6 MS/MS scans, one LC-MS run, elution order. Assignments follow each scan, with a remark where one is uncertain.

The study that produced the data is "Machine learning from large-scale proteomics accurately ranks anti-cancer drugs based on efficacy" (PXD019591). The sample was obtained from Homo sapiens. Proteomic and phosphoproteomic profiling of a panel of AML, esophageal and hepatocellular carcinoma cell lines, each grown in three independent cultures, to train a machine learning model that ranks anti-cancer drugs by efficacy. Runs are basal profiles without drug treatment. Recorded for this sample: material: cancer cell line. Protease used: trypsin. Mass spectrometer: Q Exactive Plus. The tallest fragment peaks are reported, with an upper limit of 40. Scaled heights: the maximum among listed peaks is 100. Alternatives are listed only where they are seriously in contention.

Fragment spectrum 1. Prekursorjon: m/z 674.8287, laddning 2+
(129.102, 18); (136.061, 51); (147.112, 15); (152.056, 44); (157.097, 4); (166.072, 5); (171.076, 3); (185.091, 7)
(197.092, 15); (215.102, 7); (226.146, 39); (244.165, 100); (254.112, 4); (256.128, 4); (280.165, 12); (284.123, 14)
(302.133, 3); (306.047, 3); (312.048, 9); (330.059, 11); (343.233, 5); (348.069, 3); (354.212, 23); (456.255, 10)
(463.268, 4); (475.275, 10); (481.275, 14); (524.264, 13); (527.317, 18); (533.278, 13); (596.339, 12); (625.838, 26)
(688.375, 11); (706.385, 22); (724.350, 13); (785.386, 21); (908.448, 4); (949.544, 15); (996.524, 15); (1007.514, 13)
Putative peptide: (ac)-ATSPQKS(ph)PSVPK (99%)
Calculated mass: 1347.6435 Da
Ion assignments: 129.102 [y1-H2O+], 147.112 [y1+], 157.097 [SP-CO internal], 185.091 [SP internal], 197.092 [b2-H2O+], 215.102 [b2+], 244.165 [y2+], 284.123 [b3-H2O+], 302.133 [b3+], 343.233 [y3+], 354.212 [PQK internal], 475.275 [y9-H3PO4++], 524.264 [y9++], 527.317 [y5+], 596.339 [y6-H3PO4+], 625.838 [parent-H3PO4++], 908.448 [b9-H3PO4+], 949.544 [y9-H3PO4+], 1007.514 [b10-H3PO4+]

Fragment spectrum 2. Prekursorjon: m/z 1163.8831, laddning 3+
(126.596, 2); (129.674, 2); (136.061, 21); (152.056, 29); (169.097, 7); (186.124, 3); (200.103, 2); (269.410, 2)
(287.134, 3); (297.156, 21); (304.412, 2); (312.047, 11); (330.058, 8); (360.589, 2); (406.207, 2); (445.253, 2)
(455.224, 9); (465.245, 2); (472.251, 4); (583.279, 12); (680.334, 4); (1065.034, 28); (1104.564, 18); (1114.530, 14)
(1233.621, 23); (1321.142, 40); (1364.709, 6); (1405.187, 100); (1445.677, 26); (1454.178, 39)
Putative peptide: TGQPAQPAPSAQQPPRPPAS(ph)PDEPSVAASSVGSSR (90%)
Calculated mass: 3488.6322 Da
Ion assignments: 169.097 [PA internal], 200.103 [AQ internal], 287.134 [b3+], 297.156 [QPA internal], 406.207 [y4+], 455.224 [b5+], 465.245 [PAQPA internal], 583.279 [b6+], 680.334 [b7+], 1104.564 [y12+], 1114.530 [y22++], 1233.621 [y13+], 1321.142 [y27-H3PO4++], 1405.187 [y29-H3PO4++], 1445.677 [y15+], 1454.178 [y29++]

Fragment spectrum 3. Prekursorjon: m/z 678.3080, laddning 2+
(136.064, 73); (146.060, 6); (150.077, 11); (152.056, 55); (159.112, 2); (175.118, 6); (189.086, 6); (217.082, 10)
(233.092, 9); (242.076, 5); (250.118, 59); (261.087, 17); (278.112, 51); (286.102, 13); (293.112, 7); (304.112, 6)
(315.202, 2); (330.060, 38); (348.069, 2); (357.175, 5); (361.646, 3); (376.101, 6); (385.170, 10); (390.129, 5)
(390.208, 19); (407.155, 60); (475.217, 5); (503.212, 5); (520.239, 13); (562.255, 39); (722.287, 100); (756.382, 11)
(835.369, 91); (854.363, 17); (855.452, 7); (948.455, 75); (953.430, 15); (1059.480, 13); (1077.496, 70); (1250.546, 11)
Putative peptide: SESVVS(ph)GLDSPAK (50%) or SESVVSGLDS(ph)PAK (40%)
The peaks do not settle the modification site.
Ion assignments (best match): 189.086 [a2+], 217.082 [b2+], 286.102 [b3-H2O+], 304.112 [b3+], 315.202 [y3+], 385.170 [b4-H2O+], 756.382 [y8-H3PO4+], 854.363 [y8+], 855.452 [y9-H3PO4+], 953.430 [y9+]
Probable second peptide in the scan: NYELLC(cam)GDNTR (2+, m/z 677.81): 175.118 [y1+], 278.112 [b2+], 390.208 [y3+], 407.155 [b3+], 520.239 [b4+], 562.255 [y5+], 722.287 [y6+], 835.369 [y7+], 948.455 [y8+], 1077.496 [y9+]

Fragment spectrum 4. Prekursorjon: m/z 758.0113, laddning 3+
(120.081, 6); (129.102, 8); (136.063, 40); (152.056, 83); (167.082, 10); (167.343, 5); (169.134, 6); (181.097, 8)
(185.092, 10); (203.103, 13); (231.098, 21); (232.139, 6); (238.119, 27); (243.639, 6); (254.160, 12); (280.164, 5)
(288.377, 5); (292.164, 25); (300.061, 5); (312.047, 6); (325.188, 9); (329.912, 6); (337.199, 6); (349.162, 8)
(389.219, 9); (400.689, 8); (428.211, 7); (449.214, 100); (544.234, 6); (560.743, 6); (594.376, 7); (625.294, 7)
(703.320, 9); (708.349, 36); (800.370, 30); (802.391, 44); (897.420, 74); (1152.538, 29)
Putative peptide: AHAS(ph)PFSGALTPSAPPGPEMNR (40%) or AHASPFSGALT(ph)PSAPPGPEMNR (15%)
The peaks do not settle the modification site.
Ion assignments (best match): 120.081 [Imm-F], 349.162 [b4-H3PO4+], 400.689 [y7++], 449.214 [y8++], 560.743 [b11++], 703.320 [y6+], 800.370 [y7+], 897.420 [y8+], 1152.538 [y11+]

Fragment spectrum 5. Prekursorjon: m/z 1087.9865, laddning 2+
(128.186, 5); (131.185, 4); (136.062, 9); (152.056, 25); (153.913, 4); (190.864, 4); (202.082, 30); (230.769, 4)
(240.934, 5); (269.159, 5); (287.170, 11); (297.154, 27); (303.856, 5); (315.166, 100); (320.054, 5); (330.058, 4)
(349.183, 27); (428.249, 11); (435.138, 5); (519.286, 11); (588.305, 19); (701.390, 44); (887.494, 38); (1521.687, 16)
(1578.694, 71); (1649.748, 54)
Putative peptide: NSLLAGGDDDTMSVIS(ph)GISSR (98%)
Calculated mass: 2173.9562 Da
Ion assignments: 202.082 [b2+], 287.170 [a3+], 297.154 [b3-H2O+], 315.166 [b3+], 349.183 [y3+], 428.249 [b4+], 519.286 [y5+], 588.305 [y6-H3PO4+], 701.390 [y7-H3PO4+], 887.494 [y9-H3PO4+], 1521.687 [y15-H3PO4+], 1578.694 [y16-H3PO4+], 1649.748 [y17-H3PO4+]

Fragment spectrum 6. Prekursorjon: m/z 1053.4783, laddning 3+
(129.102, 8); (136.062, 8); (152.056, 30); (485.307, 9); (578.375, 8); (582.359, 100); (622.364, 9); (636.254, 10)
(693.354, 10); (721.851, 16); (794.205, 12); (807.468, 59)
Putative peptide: LSLTS(ph)DPEEGDPLALGPES(ph)PGEPQPPQLK (25%) or LS(ph)LTSDPEEGDPLALGPES(ph)PGEPQPPQLK (20%) or LSLT(ph)SDPEEGDPLALGPES(ph)PGEPQPPQLK (10%)
The peaks do not settle the modification site.
Ion assignments (best match): 129.102 [y1-H2O+], 485.307 [y4+], 582.359 [y5+], 693.354 [y13-H3PO4++], 807.468 [y7+]